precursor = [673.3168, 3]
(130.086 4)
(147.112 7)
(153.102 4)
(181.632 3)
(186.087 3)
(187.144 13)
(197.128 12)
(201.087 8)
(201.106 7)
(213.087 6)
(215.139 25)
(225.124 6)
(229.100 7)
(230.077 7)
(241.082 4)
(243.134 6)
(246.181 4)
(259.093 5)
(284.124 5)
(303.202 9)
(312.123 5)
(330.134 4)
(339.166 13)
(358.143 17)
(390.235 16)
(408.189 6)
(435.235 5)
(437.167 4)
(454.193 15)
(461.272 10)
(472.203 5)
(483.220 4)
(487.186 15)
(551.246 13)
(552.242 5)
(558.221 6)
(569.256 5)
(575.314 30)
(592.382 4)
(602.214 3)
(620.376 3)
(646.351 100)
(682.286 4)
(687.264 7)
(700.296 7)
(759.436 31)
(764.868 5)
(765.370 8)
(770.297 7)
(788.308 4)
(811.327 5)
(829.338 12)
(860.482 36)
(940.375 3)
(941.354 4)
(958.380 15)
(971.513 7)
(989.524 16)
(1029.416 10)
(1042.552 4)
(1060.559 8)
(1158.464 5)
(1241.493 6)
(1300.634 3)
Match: ELNDPMEEAETIANASGVK
How sure: 99%
Mods: none; Molecular formula: C83H136N22O34S; Theoretical neutral mass: 2016.9310 Da; Matched intensity: 86%; Bond coverage: 16 of 18; Observed mass: 2016.929 Da
Peak annotations: 147.112 -> y1, 246.181 -> y2, 303.202 -> y3, 390.235 -> y4, 461.272 -> y5, 575.314 -> y6, 646.351 -> y7, 759.436 -> y8, 860.482 -> y9, 989.524 -> y10, 1060.559 -> y11, 243.134 -> b2, 472.203 -> b4, 569.256 -> b5, 700.296 -> b6, 829.338 -> b7, 958.380 -> b8, 1029.416 -> b9, 1158.464 -> b10, 130.086 -> y1-NH3, 971.513 -> y10-H2O, 1042.552 -> y11-H2O, 1300.634 -> y13-H2O, 764.868 -> y15-H2O^2, 225.124 -> b2-H2O, 339.166 -> b3-H2O, 454.193 -> b4-H2O, 551.246 -> b5-H2O, 682.286 -> b6-H2O, 811.327 -> b7-H2O, 940.375 -> b8-H2O, 941.354 -> b8-NH3, 1241.493 -> b11-H2O, 215.139 -> a2, 186.087 -> internal-AN, 201.087 -> internal-EA, 201.106 -> internal-PM-CO, 213.087 -> internal-DP, 229.100 -> internal-PM, 230.077 -> internal-ND, 241.082 -> internal-EE-H2O, 259.093 -> internal-EE, 358.143 -> internal-PME, 487.186 -> internal-PMEE, 558.221 -> internal-PMEEA, 687.264 -> internal-PMEEAE, 765.370 -> y15-H2O^2 M+1

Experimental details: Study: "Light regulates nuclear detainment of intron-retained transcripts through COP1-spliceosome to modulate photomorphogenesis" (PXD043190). Sample: Arabidopsis thaliana. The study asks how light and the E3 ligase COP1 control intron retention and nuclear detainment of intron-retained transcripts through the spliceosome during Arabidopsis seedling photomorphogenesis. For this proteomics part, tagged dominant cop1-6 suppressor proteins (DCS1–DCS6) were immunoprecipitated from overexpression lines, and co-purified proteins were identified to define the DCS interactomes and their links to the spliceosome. Conditions of this sample: genotype: DCS2 overexpression (YFP tag); treatment: immunoprecipitation bait DCS2 (YFP tag). Protease for the digest: trypsin. Precursors were fragmented using HCD; instrument: Orbitrap Fusion.